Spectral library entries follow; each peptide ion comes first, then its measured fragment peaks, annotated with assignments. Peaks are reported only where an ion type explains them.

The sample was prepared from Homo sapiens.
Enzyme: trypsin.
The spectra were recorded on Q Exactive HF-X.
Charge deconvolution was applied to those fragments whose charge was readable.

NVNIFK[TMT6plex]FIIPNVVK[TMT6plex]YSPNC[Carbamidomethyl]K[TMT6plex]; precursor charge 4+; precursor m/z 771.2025
[120.081 37.2] "immonium F"
[136.076 14.9] "immonium Y"
[186.124 36.2] "a2"
[214.119 24.9] "b2"
[230.171 100.0] "cleaved tag"
[311.172 14.8] "PNV internal"
[328.163 16.4] "b3"
[376.277 35.4] "y1"
[618.420 6.8] "IFK[TMT6plex] internal"
[652.405 8.1] "FK[TMT6plex]F internal"
[732.463 13.4] "NIFK[TMT6plex] internal"
[747.403 24.8] "y4"
[834.433 10.1] "y5"
[945.578 7.2] "b6"
[997.503 9.5] "y6"
[1092.646 7.3] "b7"
[1354.760 10.3] "y7"
[1453.830 11.8] "y8"
[1877.080 12.0] "y12"
Certainty: confident

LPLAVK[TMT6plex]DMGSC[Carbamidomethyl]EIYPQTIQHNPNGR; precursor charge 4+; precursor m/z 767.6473
[110.071 14.9] "immonium H"
[133.043 9.9] "immonium C(cam)"
[136.076 34.4] "immonium Y"
[175.119 14.0] "y1"
[183.150 65.2] "a2"
[211.145 56.4] "b2"
[226.119 22.2] "PQ internal"
[230.171 51.2] "cleaved tag"
[282.182 32.9] "PLA internal"
[290.082 16.4] "C[Carbamidomethyl]E internal"
[309.157 16.0] "PQT-H2O internal"
[324.229 9.3] "b3"
[327.167 17.7] "PQT internal"
[395.267 8.9] "b4"
[443.237 50.1] "y4"
[473.294 9.4] "K[TMT6plex]D internal"
[528.372 10.0] "AVK[TMT6plex] internal"
[557.281 31.7] "y5"
[643.400 16.6] "AVK[TMT6plex]D internal"
[694.340 39.0] "y6"
[822.399 26.6] "y7"
[853.538 20.9] "PLAVK[TMT6plex]D internal"
[935.486 12.3] "y8"
[1036.536 22.6] "y9"
[1164.594 9.7] "y10"
[1244.619 9.2] "y11-NH3"
[1261.643 100.0] "y11"
[1424.708 25.8] "y12"
[1530.792 13.1] "b12"
Certainty: confident